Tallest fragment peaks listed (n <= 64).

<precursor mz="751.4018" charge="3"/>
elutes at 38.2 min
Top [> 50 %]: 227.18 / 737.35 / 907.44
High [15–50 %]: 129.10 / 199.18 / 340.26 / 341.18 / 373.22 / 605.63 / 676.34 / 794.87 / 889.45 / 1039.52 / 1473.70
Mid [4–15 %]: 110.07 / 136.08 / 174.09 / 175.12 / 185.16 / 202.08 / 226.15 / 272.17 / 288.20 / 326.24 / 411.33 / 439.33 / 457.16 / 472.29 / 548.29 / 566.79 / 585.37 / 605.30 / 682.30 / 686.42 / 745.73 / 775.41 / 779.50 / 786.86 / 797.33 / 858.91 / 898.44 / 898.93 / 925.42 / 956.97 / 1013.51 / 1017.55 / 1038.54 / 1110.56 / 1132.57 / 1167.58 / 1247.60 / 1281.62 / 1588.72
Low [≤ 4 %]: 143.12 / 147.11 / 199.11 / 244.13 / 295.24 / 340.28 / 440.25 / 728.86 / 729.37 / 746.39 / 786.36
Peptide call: LLLVPKDPEDDKNVQMEIR - secure
Formula: C98H166N26O32S
Calculated mass: 2251.1882 Da
Precursor error: -2.1 ppm
Backbone bonds with an ion: 15 of 18
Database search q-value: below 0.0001
From protein: Peptide chain release factor 1 (prfA, A0A0H5B103)
Peak annotations:
175.12  y1 +R
288.20  y2 +I
548.29  y4 +ME
676.34  y5 +Q
775.41  y6 +V
889.45  y7 +N
1017.55  y8 +K
1132.57  y9 +D
566.79  y9++
1247.60  y10 +D
1473.70  y12 +PE
737.35  y12++
1588.72  y13 +D
794.87  y13++
858.91  y14++ +K
907.44  y15++ +P
956.97  y16++ +V
1013.51  y17++ +L
227.18  b2 +LL
340.26  b3 +L
439.33  b4 +V
779.50  b7 +PKD
786.36  y13-NH3++
898.44  y15-H2O++
898.93  y15-NH3++
199.18  a2
411.33  a4
745.73  precursor-NH3+++
226.15  int PK
244.13  int KD
326.24  int LLV
341.18  int PKD
440.25  int VPKD
457.16  int DPED
682.30  int PKDPED
786.86  y13-NH3++ M+1

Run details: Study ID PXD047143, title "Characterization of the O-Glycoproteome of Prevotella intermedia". Sample organism: Prevotella intermedia ATCC 25611 = DSM 20706. Recorded for this sample: strain: ATCC 25611. Protease: trypsin. Analysis was carried out on Orbitrap Fusion Lumos.